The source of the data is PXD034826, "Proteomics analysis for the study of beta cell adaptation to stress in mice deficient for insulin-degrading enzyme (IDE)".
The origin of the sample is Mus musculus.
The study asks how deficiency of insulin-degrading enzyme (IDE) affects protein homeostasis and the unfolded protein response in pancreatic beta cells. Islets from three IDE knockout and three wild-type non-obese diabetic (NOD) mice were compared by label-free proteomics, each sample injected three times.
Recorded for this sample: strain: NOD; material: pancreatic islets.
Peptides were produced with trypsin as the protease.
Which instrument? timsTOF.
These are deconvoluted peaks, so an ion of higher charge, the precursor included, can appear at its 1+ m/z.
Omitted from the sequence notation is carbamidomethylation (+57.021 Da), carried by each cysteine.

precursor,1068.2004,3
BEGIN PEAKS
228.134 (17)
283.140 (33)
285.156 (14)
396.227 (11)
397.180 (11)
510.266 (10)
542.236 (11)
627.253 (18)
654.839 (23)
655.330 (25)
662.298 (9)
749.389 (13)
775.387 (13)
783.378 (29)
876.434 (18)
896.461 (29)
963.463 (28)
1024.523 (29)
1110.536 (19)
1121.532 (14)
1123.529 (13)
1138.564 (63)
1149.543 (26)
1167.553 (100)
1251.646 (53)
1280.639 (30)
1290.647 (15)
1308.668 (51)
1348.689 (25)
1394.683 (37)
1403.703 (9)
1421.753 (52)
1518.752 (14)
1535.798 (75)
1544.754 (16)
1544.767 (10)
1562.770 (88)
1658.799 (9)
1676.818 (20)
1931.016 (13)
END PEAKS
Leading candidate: none found